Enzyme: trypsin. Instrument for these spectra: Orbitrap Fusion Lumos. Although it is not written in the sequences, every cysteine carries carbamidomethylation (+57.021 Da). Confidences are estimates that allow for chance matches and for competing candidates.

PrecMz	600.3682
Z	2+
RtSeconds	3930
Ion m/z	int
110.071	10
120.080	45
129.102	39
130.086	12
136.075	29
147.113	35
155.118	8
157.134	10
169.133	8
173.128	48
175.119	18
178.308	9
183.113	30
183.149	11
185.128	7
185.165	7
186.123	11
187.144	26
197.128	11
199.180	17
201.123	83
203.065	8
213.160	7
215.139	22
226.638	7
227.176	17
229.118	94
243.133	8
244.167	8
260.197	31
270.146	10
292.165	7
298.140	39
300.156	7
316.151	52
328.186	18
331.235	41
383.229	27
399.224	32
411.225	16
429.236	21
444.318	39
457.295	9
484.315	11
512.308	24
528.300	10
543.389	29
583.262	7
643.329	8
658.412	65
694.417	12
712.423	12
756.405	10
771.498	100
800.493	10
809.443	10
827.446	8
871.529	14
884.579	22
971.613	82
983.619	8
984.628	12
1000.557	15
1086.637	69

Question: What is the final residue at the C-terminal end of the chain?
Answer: K, that is, lysine.

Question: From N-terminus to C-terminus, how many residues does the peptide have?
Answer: Its length is 11 residues.

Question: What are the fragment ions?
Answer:
mz,ion
147.11,y1 +K
260.20,y2 +I
331.24,y3 +A
444.32,y4 +L
543.39,y5 +V
658.41,y6 +D
771.50,y7 +L
884.58,y8 +L
971.61,y9 +S
1086.64,y10 +N[+0.9840]
229.12,b2 +IN[+0.9840]
316.15,b3 +S
429.24,b4 +L
756.41,b7 +LDV
129.10,y1-H2O
130.09,y1-NH3
298.14,b3-H2O
411.23,b4-H2O
201.12,a2
157.13,LA-CO internal
185.13,LA internal
185.17,VL-CO internal
199.18,LL-CO internal
203.07,N[+0.9840]S internal
213.16,VL internal
227.18,LL internal
328.19,LDV internal
399.22,DVLA internal

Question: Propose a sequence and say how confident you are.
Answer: IN[+0.9840]SLLDVLAIK
Confidence: confident
Other candidates: -

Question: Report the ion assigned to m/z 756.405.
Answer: m/z 756.405 corresponds to b7, i.e. the first 7 residues (INSLLDV), charge 1+.

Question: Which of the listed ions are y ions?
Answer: y1, y2, y3, y4, y5, y6, y7, y8, y9 and y10.